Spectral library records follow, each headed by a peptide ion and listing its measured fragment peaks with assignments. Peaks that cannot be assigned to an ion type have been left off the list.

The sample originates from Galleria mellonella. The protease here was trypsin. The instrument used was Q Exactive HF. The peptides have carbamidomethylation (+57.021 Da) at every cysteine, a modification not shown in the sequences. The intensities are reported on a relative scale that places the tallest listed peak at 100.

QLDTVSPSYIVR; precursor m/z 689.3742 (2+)
214.155; I=27.1 (a2)
217.082; I=6.6 (internal-DT)
224.140; I=13.1 (b2-H2O)
225.124; I=17.1 (b2-NH3)
229.119; I=7.9 (internal-LD)
242.151; I=10.7 (b2)
339.167; I=11.3 (b3-H2O)
340.151; I=8.2 (b3-NH3)
357.178; I=5.5 (b3)
440.217; I=9.1 (b4-H2O)
441.198; I=17.4 (b4-NH3)
461.238; I=5.0 (internal-PSYI)
637.375; I=6.0 (y5)
680.371; I=13.4 (prec-H2O 2+)
680.866; I=23.1 (prec-NH3 2+)
734.420; I=58.6 (y6)
804.430; I=7.6 (y7-NH3)
821.454; I=100.0 (y7)
920.527; I=30.4 (y8)
1021.573; I=25.6 (y9)
1136.597; I=56.9 (y10)
Reliability: 0.99

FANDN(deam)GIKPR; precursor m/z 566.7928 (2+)
202.083; I=3.7 (internal-ND-CO)
219.113; I=42.3 (b2)
230.078; I=11.8 (internal-ND)
254.161; I=1.8 (y2-H2O)
255.145; I=5.9 (y2-NH3)
272.172; I=57.3 (y2)
285.690; I=9.9 (y5 2+)
286.142; I=2.4 (internal-N(deam)GI)
301.114; I=6.0 (internal-AND)
333.158; I=6.6 (b3)
334.692; I=2.8 (y6-NH3 2+)
343.204; I=19.7 (y6 2+)
345.105; I=4.9 (internal-NDN(deam))
383.241; I=3.3 (y3-NH3)
391.712; I=5.5 (y7-H2O 2+)
400.268; I=24.1 (y3)
400.717; I=11.4 (y7 2+)
402.125; I=3.1 (internal-NDN(deam)G)
416.141; I=2.9 (internal-ANDN(deam))
448.182; I=8.2 (b4)
448.735; I=4.0 (y8-H2O 2+)
449.228; I=9.6 (y8-NH3 2+)
457.739; I=26.5 (y8 2+)
484.254; I=5.3 (y9-H2O 2+)
484.747; I=6.5 (y9-NH3 2+)
493.257; I=21.1 (y9 2+)
513.352; I=11.1 (y4)
553.348; I=5.3 (y5-NH3)
557.786; I=2.5 (prec-H2O 2+)
558.281; I=6.2 (prec-NH3 2+)
563.214; I=2.5 (b5)
570.374; I=91.7 (y5)
668.379; I=11.9 (y6-NH3)
685.401; I=100.0 (y6)
782.419; I=6.4 (y7-H2O)
800.428; I=44.3 (y7)
896.458; I=9.6 (y8-H2O)
897.446; I=22.6 (y8-NH3)
914.470; I=68.6 (y8)
968.482; I=14.2 (y9-NH3)
985.507; I=21.9 (y9)
Reliability: 0.99

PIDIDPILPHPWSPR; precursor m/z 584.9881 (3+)
211.145; I=28.1 (b2)
255.146; I=8.6 (y2-NH3)
272.174; I=9.3 (y2)
321.673; I=7.4 (y5 2+)
324.229; I=7.6 (internal-PIL)
326.172; I=43.5 (b3)
344.146; I=5.9 (internal-DID)
359.205; I=4.8 (y3)
390.203; I=7.5 (y6 2+)
438.729; I=9.3 (y7 2+)
441.200; I=11.8 (internal-DIDP)
545.284; I=5.6 (y4)
554.283; I=20.6 (b5)
600.338; I=18.6 (y10 2+)
642.337; I=68.4 (y5)
651.336; I=5.0 (b6)
764.423; I=5.1 (b7)
779.396; I=11.0 (y6)
876.449; I=100.0 (y7)
989.529; I=15.6 (y8)
1102.630; I=6.4 (y9)
1199.672; I=14.1 (y10)
Reliability: 0.99

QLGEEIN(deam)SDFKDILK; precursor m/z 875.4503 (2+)
214.156; I=42.2 (a2)
224.140; I=13.6 (b2-H2O)
225.124; I=19.7 (b2-NH3)
242.151; I=17.1 (b2)
259.093; I=9.1 (internal-EE)
260.197; I=21.0 (y2)
298.104; I=23.1 (internal-GEE-H2O)
299.173; I=9.4 (b3)
316.116; I=37.6 (internal-GEE)
318.093; I=9.3 (internal-N(deam)SD)
373.283; I=18.0 (y3)
410.204; I=11.1 (b4-H2O)
411.187; I=35.1 (b4-NH3)
488.311; I=15.7 (y4)
539.248; I=12.7 (b5-H2O)
540.232; I=20.3 (b5-NH3)
557.260; I=8.9 (b5)
616.404; I=12.0 (y5)
652.336; I=8.7 (b6-H2O)
653.336; I=9.3 (y11-NH3 2+)
680.317; I=11.3 (b12-H2O 2+)
680.807; I=8.9 (b12-NH3 2+)
763.473; I=22.7 (y6)
767.366; I=12.9 (b7-H2O)
866.440; I=23.2 (prec-H2O 2+)
866.944; I=38.3 (prec-NH3 2+)
878.495; I=10.0 (y7)
965.535; I=38.2 (y8)
1080.560; I=100.0 (y9)
1193.639; I=23.1 (y10)
1304.677; I=7.4 (y11-H2O)
1305.659; I=8.0 (y11-NH3)
1322.700; I=11.2 (y11)
1360.588; I=8.6 (b12-NH3)
1508.752; I=22.2 (y13)
1509.757; I=22.5 (y13 13C)
Reliability: 0.99